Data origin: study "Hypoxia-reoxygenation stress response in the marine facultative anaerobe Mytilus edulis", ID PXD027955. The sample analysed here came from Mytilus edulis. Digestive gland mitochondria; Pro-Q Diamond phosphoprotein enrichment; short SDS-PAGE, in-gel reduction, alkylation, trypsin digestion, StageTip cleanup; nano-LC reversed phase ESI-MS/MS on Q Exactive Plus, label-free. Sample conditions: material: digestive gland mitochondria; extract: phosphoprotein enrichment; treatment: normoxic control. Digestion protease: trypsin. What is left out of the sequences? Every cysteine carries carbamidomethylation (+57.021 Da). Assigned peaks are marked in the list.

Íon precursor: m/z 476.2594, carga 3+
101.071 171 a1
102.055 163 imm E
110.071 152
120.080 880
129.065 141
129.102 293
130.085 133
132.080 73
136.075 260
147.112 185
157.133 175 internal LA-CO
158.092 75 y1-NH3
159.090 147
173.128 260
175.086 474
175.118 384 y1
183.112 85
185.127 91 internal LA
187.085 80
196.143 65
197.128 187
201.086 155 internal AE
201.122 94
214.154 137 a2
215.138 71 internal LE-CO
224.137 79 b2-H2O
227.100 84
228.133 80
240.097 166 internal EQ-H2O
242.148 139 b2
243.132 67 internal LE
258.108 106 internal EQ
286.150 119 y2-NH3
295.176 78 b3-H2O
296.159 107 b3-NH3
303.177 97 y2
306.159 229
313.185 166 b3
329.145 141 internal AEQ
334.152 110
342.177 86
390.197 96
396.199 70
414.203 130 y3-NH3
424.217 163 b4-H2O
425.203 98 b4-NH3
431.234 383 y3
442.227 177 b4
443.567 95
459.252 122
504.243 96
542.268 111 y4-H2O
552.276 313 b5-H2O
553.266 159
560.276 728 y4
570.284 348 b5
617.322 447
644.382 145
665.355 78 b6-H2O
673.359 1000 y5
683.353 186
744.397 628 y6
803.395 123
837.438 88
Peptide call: QLAEQIALEQQR
Confidence in the match: 0.99
Mass error: -0.9 ppm
Explained intensity: 54%
Bond coverage: 10 of 11
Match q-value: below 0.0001
Protein: MICOS complex subunit MIC60 (MEDL_49631, A0A8S3TUH2)
Measured neutral mass: 1425.756 Da